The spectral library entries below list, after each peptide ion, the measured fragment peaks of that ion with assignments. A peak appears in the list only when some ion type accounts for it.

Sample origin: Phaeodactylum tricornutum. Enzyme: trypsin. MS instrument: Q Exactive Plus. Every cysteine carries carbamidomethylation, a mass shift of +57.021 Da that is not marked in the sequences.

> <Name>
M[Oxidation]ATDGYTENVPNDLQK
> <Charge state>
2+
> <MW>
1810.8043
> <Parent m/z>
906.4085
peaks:
(129.101, 12) (y1-H2O)
(130.086, 3) (y1-NH3)
(136.075, 12) (immonium Y)
(147.112, 6) (y1)
(155.081, 5) (b2-CH4SO)
(191.083, 13) (a2)
(217.080, 3) (int. TD)
(219.078, 26) (b2)
(244.092, 4) (int. EN)
(258.144, 7) (y2-NH3)
(274.100, 4) (int. TDG)
(275.168, 4) (y2)
(320.124, 3) (b3)
(327.128, 14) (int. PND)
(388.255, 3) (y3)
(440.213, 6) (int. ENVP)
(617.327, 4) (y5)
(696.361, 4) (y6-H2O)
(697.347, 4) (y6-NH3)
(714.373, 100) (y6)
(813.442, 6) (y7)
(927.485, 7) (y8)
(1157.563, 11) (y10)
(1377.643, 5) (y12)
(1593.708, 4) (y14)
Reliability: almost certain, 99%

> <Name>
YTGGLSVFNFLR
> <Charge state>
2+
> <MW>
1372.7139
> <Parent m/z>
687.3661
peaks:
(120.081, 20) (immonium F)
(136.076, 100) (immonium Y)
(159.076, 6) (int. TG)
(173.128, 4) (int. LS-CO)
(175.119, 28) (y1)
(187.107, 4) (int. SV)
(198.087, 4) (int. TGG-H2O)
(201.123, 6) (int. LS)
(216.098, 27) (int. TGG)
(228.134, 6) (int. GGL)
(237.123, 54) (a2)
(247.107, 11) (b2-H2O)
(262.118, 4) (int. FN)
(265.118, 19) (b2)
(288.203, 6) (y2)
(304.128, 7) (b3-H2O)
(315.166, 3) (int. GGLS)
(329.180, 5) (int. TGGL)
(351.165, 3) (a4)
(379.161, 6) (b4)
(418.244, 3) (y3-NH3)
(435.271, 5) (y3)
(532.287, 4) (y4-NH3)
(549.312, 11) (y4)
(679.355, 4) (y5-NH3)
(696.381, 42) (y5)
(795.451, 23) (y6)
(882.482, 69) (y7)
(995.565, 12) (y8)
(1052.588, 12) (y9)
(1092.574, 4) (y10-NH3)
(1109.610, 75) (y10)
(1210.656, 15) (y11)
Reliability: almost certain, 99%

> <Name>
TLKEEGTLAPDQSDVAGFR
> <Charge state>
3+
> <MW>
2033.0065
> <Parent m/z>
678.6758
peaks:
(158.091, 17) (y1-NH3)
(175.118, 100) (y1)
(187.144, 37) (a2)
(197.126, 23) (b2-H2O)
(215.137, 28) (b2)
(228.132, 19) (int. VAG)
(379.205, 21) (y3)
(433.217, 15) (y4-NH3)
(450.243, 30) (y4)
(546.256, 41) (y10++)
(549.313, 45) (y5)
(664.336, 26) (y6)
(741.365, 20) (b7-H2O)
(751.369, 52) (y7)
(759.388, 14) (b7)
(862.394, 19) (y8-NH3)
(879.431, 55) (y8)
(994.454, 41) (y9)
(1091.507, 90) (y10)
Reliability: almost certain, 99%

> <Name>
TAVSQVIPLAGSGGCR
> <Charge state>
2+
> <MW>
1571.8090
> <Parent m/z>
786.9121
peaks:
(143.117, 5) (int. AV-CO)
(145.097, 6) (a2)
(171.112, 4) (int. AV)
(173.091, 23) (b2)
(175.118, 16) (y1)
(187.107, 5) (int. VS)
(216.097, 15) (int. SQ)
(228.133, 5) (int. QV)
(244.164, 3) (a3)
(254.147, 5) (b3-H2O)
(272.159, 11) (b3)
(297.154, 5) (int. VSQ-H2O)
(315.165, 17) (int. VSQ)
(341.180, 4) (b4-H2O)
(469.239, 10) (b5-H2O)
(487.250, 8) (b5)
(568.307, 6) (b6-H2O)
(569.297, 4) (b6-NH3)
(586.318, 9) (b6)
(593.243, 8) (y6)
(664.279, 5) (y7)
(777.372, 4) (y8)
(857.393, 6) (y9-NH3)
(874.416, 100) (y9)
(987.502, 30) (y10)
(1086.571, 14) (y11)
(1197.602, 4) (y12-NH3)
(1214.623, 4) (y12)
(1301.659, 10) (y13)
Reliability: almost certain, 99%

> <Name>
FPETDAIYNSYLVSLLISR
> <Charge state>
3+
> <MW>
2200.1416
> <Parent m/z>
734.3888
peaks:
(158.092, 26) (y1-NH3)
(175.118, 35) (y1)
(185.164, 7) (int. LV-CO)
(199.180, 21) (int. LL-CO)
(201.123, 12) (int. SL)
(213.159, 6) (int. LV)
(227.102, 8) (int. PE)
(227.175, 10) (int. LL)
(245.125, 9) (b2)
(262.150, 26) (y2)
(278.113, 10) (int. YN)
(375.236, 20) (y3)
(443.173, 9) (int. PETD)
(488.319, 39) (y4)
(514.210, 8) (int. PETDA)
(601.399, 26) (y5)
(627.295, 26) (int. PETDAI)
(661.277, 12) (b6)
(688.431, 86) (y6)
(746.375, 7) (a7)
(774.365, 33) (b7)
(787.502, 100) (y7)
(900.587, 60) (y8)
(937.433, 9) (b8)
(1120.493, 21) (b10-H2O)
(1138.505, 7) (b10)
Reliability: almost certain, 99%

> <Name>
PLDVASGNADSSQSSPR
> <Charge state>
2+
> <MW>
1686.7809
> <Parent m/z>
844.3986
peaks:
(175.118, 10) (y1)
(183.148, 46) (a2)
(187.106, 3) (int. DV-CO)
(211.142, 25) (b2)
(215.102, 3) (int. DV)
(229.117, 3) (int. LD)
(255.144, 3) (y2-NH3)
(272.169, 7) (y2)
(326.168, 100) (b3)
(359.200, 4) (y3)
(425.237, 24) (b4)
(468.275, 5) (a5)
(496.275, 6) (b5)
(748.353, 29) (y7)
(863.384, 13) (y8)
(1048.459, 13) (y10)
(1105.481, 27) (y11)
(1174.496, 5) (y12-H2O)
(1192.514, 61) (y12)
(1245.532, 5) (y13-H2O)
(1263.546, 60) (y13)
(1362.609, 6) (y14)
(1477.639, 26) (y15)
Reliability: almost certain, 99%